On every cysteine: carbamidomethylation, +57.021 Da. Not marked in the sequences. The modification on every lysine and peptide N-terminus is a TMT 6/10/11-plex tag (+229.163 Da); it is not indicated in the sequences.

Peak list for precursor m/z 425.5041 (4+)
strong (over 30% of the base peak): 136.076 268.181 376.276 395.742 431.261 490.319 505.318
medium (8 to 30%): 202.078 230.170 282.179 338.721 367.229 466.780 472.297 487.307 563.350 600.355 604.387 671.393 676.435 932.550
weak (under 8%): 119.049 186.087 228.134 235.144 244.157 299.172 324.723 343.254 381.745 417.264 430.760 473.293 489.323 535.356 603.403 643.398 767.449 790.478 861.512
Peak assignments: 376.28 [y1] | 505.32 [y2] | 604.39 [y3] | 767.45 [y4] | 367.23 [b1] | 563.35 [b3] | 282.18 [b3++] | 676.44 [b4] | 338.72 [b4++] | 790.48 [b5] | 395.74 [b5++] | 861.51 [b6] | 431.26 [b6++] | 932.55 [b7] | 466.78 [b7++] | 487.31 [y2-H2O] | 244.16 [y2-H2O++] | 535.36 [a3] | 186.09 [int(NA)] | 228.13 [int(IN)] | 299.17 [int(INA)] | 136.08 [immonium Y] | 230.17 [whole tag]
Candidates:
1) HPVINAAYVEK: 0.99
Theoretical neutral mass: 1697.9870 Da
Matched intensity: 73%
Bonds covered: 9 of 10
Neutral mass: 1697.987 Da
Residues the ladder does not order: P2-V3

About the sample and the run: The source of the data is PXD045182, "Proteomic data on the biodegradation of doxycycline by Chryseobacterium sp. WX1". The sample was sourced from Chryseobacterium sp. P567. Experimental condition: strain: WX1; material: cells; time: 24 h; medium: doxycycline degradation medium. Proteolysis was carried out with trypsin. Acquired on Orbitrap Exploris 480 with HCD.